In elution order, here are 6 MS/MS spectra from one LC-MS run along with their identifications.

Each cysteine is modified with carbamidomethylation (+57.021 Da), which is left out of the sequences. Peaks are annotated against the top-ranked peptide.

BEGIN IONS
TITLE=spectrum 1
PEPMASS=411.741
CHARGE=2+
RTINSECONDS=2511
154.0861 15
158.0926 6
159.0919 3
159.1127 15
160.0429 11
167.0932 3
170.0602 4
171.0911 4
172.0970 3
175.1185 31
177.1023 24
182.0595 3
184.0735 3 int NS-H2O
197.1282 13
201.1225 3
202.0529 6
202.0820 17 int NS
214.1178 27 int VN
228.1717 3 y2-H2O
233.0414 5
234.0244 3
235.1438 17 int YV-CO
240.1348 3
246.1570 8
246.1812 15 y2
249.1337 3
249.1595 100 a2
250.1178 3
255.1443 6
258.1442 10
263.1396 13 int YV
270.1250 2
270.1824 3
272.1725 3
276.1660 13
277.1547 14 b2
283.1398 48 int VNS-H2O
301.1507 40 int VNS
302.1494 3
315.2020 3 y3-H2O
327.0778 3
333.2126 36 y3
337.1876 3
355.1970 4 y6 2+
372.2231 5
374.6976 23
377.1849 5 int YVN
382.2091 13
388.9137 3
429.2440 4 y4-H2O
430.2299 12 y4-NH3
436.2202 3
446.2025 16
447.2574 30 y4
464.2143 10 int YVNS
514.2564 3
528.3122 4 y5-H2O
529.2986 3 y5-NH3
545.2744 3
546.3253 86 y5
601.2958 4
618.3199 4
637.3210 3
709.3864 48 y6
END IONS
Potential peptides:
  LYVNSVK	very high, 98%
Modified residues: none
Chemical formula: C38H63N9O11
Source protein: Rho guanine nucleotide exchange factor TIAM1 (Tiam1, Q60610)
Species: Mus musculus

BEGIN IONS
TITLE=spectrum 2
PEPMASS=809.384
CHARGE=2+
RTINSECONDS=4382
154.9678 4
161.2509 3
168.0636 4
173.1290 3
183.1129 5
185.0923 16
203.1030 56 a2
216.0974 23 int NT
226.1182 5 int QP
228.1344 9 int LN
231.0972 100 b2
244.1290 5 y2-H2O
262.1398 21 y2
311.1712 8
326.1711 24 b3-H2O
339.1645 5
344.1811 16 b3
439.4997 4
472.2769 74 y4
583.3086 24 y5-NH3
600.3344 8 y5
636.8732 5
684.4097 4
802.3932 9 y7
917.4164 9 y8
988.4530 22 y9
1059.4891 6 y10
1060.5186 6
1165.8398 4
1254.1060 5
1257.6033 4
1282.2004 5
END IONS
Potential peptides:
  TELNTAADSDQPLDK	very high, 99%
Modified residues: none
Chemical formula: C66H108N18O29
Source protein: PAX3- and PAX7-binding protein 1 (Paxbp1, P58501)
Species: Mus musculus

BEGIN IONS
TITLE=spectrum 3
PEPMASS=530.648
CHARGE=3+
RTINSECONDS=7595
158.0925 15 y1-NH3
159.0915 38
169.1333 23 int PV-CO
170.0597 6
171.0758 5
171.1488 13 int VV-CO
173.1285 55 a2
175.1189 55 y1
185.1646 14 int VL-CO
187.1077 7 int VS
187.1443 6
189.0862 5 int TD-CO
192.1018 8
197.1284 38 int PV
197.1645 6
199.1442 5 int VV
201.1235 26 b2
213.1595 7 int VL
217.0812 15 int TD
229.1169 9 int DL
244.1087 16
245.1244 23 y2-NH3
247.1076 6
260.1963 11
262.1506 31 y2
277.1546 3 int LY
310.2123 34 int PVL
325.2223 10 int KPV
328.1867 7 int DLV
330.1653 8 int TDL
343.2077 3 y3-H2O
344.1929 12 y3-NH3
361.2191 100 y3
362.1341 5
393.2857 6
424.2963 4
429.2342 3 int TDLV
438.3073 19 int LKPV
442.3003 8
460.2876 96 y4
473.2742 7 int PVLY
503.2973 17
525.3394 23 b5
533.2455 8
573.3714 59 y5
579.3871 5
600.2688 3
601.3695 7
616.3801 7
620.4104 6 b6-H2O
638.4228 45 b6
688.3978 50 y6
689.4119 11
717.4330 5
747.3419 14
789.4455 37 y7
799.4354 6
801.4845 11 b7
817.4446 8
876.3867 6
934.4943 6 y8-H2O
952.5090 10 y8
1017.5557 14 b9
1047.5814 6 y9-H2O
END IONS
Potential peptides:
  SLKPVLYTDLVVSR	very high, 99%
Modified residues: none
Chemical formula: C73H124N18O21
Source protein: Isoform 2 of PH and SEC7 domain-containing protein 1 (Psd, Q5DTT2-2)
Species: Mus musculus
Probable second peptide in the scan: FNRDVDETIGWIK, charge 3, m/z 531.61; its peaks: y2 260.1963, y4 503.2973, b4 533.2455, y5 616.3801, y6 717.4330, b6 747.3419, b7 876.3867

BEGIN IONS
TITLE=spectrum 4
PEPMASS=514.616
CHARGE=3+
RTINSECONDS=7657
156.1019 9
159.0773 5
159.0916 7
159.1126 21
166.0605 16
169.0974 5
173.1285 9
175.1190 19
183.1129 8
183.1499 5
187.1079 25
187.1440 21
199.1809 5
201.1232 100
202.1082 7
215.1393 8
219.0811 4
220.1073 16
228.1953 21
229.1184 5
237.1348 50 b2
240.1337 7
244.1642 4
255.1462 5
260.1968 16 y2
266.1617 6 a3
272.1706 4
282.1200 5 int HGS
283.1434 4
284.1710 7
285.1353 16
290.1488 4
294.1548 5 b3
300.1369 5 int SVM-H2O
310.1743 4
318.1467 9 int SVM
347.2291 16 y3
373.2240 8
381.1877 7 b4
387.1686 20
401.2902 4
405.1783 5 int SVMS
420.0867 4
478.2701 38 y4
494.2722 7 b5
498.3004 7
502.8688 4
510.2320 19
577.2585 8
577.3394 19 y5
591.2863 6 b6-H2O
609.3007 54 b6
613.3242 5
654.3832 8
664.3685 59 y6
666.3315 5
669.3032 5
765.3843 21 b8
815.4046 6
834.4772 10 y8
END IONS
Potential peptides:
  VHGSIDVGLSVMSIK	very high, 99%
Modified residues: none
Chemical formula: C67H116N18O21S
Source protein: Oxysterol-binding protein-related protein 6 (Osbpl6, Q8BXR9)
Species: Mus musculus

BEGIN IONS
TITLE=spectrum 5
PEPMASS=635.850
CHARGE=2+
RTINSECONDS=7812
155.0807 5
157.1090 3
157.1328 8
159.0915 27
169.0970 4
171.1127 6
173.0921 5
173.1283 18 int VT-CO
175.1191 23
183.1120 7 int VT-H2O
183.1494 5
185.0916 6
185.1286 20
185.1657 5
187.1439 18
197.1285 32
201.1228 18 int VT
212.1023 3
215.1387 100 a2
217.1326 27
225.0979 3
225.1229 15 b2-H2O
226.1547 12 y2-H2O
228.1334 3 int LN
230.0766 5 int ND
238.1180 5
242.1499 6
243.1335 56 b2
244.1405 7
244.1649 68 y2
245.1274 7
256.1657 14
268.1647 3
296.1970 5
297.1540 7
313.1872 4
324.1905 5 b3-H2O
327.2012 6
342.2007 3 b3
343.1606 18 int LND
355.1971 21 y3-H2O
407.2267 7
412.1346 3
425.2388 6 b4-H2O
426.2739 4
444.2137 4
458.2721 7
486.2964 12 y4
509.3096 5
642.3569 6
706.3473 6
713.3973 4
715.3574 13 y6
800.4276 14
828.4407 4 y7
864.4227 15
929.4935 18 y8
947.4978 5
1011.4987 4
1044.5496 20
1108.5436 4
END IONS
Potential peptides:
  ELVTLNDLEPK	very high, 99%
Modified residues: none
Chemical formula: C56H95N13O20

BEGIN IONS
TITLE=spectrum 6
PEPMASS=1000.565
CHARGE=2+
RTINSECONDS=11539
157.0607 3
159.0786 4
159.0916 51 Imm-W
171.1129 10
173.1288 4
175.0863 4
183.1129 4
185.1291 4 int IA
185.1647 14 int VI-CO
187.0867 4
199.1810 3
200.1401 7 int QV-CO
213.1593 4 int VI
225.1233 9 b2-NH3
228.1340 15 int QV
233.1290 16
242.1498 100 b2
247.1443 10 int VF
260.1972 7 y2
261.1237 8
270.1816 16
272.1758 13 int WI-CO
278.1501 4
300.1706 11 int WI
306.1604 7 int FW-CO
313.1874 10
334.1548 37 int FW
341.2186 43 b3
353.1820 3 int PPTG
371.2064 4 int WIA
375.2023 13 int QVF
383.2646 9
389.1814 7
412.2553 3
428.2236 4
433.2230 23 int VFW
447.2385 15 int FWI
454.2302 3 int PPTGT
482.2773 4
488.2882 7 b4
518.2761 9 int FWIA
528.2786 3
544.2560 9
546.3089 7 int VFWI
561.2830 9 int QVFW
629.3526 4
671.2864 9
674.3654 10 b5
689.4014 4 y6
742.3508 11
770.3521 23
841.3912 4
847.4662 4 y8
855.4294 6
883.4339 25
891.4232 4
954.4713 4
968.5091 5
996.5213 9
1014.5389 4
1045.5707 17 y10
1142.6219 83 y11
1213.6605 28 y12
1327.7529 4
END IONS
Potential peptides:
  IQVFWIAPPTGTGCVILK	high, 90%
Modified residues: only the fixed ones
Chemical formula: C95H150N22O23S

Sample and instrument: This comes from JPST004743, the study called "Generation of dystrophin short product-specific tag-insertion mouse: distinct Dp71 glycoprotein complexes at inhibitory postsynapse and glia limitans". Species: Mus musculus. Digestion of the proteins employed trypsin. Fragmentation by HCD; spectra measured on Q Exactive.